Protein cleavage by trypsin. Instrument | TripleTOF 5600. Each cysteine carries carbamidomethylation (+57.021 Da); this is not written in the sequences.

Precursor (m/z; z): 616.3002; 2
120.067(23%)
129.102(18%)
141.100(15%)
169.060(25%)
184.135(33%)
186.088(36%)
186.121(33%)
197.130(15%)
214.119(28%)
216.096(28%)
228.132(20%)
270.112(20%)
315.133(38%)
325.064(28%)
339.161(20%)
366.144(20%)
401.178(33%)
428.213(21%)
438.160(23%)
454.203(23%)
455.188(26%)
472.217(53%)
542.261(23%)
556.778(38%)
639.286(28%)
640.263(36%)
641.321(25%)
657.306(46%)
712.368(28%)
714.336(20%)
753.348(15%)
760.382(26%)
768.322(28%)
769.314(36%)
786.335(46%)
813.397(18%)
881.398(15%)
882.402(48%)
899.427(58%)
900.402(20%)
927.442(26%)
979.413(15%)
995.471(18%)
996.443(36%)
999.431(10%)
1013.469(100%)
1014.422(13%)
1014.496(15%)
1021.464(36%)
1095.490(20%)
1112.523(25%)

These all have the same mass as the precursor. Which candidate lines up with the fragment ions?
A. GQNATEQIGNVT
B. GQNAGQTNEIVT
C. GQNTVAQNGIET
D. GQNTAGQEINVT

(D)
Matches (b and y ions) = 7 for A, 5 for B, 5 for C and 10 for D.

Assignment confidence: 0.98
Peaks accounted for:
120.07	y1
169.06	b2-NH3
186.09	b2
214.12	internal NV
315.13	internal GQE
401.18	b4
428.21	internal GQEI
454.20	b5-H2O
455.19	b5-NH3
472.22	b5
639.29	b7-H2O
640.26	b7-NH3
657.31	b7
760.38	y7
768.32	b8-H2O
769.31	b8-NH3
786.34	b8
813.40	y8-H2O
881.40	b9-H2O
882.40	b9-NH3
899.43	b9
995.47	b10-H2O
996.44	b10-NH3
1013.47	b10
1095.49	b11-NH3
1112.52	b11